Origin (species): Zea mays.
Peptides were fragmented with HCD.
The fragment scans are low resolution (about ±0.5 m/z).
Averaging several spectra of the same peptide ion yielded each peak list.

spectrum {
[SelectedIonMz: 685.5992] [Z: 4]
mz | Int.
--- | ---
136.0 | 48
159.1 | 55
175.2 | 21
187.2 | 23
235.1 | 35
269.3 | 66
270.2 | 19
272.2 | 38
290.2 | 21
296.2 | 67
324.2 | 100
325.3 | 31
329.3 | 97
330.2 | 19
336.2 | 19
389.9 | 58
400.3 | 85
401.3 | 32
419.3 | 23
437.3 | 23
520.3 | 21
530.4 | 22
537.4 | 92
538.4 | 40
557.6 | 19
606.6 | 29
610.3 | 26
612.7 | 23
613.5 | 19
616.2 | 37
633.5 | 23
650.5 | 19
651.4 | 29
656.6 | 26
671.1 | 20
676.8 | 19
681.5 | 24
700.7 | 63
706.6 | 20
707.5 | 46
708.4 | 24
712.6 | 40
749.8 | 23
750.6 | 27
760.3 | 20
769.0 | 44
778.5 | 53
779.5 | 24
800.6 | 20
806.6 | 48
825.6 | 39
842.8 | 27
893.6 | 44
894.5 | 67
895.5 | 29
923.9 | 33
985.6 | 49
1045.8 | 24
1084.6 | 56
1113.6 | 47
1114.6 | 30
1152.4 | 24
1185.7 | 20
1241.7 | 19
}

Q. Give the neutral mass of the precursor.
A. 2738.368 Da [(m/z − 1.00728) × 4].

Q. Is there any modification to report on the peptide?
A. Negative.

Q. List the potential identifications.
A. {"HWITLNEPHTVAVQGYDAGLHAPGR": 0.99}

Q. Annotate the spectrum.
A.
- y1, 175.2
- y3, 329.3
- y4, 400.3
- y5, 537.4
- y5 2+, 269.3
- y6, 650.5
- y7, 707.5
- y8, 778.5
- y8 2+, 389.9
- y9, 893.6
- y11, 1113.6
- y11 2+, 557.6
- y12, 1241.7
- y13 2+, 671.1
- y14 2+, 706.6
- y16 2+, 806.6
- y18 3+, 616.2
- y22 2+, 1152.4
- b2, 324.2
- b3, 437.3
- b5, 651.4
- b7, 894.5
- b12 2+, 700.7
- b13 2+, 749.8
- b15 2+, 842.8
- b19 2+, 1045.8
- b3-H2O, 419.3
- a2, 296.2
- b4-H2O or y5-NH3, 520.3
- b5-H2O or y6-NH3, 633.5
- y18 2+ or b16 2+, 923.9
- prec-H2O 4+, 681.5
- immonium Y, 136.0
- immonium W, 159.1
- y4 isotope, 401.3
- y7 isotope, 708.4
- y8 isotope, 779.5
- b7 isotope, 895.5
- y11 isotope, 1114.6

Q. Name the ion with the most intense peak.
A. m/z 324.2, ion b2, the first 2 residues (HW), charge 1+.